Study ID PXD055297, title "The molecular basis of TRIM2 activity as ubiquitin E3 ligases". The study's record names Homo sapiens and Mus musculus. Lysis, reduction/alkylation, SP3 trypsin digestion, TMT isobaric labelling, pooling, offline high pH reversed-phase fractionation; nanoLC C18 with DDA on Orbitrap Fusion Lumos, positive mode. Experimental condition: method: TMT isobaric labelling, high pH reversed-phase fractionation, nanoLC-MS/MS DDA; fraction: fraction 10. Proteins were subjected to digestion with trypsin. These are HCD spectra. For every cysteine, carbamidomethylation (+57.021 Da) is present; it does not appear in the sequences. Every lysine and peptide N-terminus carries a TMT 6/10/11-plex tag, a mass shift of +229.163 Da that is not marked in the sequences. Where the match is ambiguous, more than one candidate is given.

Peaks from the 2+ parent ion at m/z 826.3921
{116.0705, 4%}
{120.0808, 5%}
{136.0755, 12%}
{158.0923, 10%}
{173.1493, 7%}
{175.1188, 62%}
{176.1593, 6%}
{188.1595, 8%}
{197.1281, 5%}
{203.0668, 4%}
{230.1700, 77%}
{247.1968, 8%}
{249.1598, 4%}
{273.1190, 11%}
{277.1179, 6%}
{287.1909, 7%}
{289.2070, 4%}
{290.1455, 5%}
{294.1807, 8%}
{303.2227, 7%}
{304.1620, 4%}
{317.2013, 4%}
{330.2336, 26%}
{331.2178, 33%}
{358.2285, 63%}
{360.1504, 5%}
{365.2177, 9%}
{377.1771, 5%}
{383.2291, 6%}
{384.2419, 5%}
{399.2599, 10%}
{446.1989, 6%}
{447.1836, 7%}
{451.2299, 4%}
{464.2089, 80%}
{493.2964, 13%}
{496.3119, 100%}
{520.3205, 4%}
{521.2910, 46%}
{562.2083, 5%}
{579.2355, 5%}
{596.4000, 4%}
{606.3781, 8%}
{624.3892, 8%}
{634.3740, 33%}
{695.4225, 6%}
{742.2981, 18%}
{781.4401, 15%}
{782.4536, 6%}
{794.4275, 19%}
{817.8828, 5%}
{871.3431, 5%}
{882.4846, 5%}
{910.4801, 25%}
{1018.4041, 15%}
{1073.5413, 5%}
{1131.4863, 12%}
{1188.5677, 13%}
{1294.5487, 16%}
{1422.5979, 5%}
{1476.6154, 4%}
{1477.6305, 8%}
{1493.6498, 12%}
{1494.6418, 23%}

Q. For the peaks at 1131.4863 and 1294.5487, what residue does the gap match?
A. A residue mass of 163.0633, that of tyrosine (Y), matches the observed gap of 163.0624.

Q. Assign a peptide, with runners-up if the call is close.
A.
#1 QYIFEYDSSDR (secure, 99%)

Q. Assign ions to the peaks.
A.
immonium F	120.08
immonium Y	136.08
y1-NH3	158.09
y1	175.12
int(DS)	203.07
cleaved tag	230.17
y2-NH3	273.12
int(FE)	277.12
y2	290.15
a1	330.23
b1	358.23
y3-NH3	360.15
y3	377.18
y4-H2O	446.20
y4-NH3	447.18
y4	464.21
a2	493.30
b2	521.29
y5-NH3	562.21
y5	579.24
a3	606.38
b3	634.37
y6	742.30
b4	781.44
p-NH3 2+	817.88
y7	871.34
a5	882.48
b5	910.48
y8	1018.40
b6	1073.54
y9	1131.49
b7	1188.57
y10	1294.55

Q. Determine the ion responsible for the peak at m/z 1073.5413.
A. m/z 1073.5413 is b6: the first 6 residues (QYIFEY), charge 1+.

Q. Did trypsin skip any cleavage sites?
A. None present.

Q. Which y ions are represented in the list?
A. y1, y2, y3, y4, y5, y6, y7, y8, y9 and y10.

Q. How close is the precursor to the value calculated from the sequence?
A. With a calculated m/z of 826.3937, the error comes to -1.9 ppm.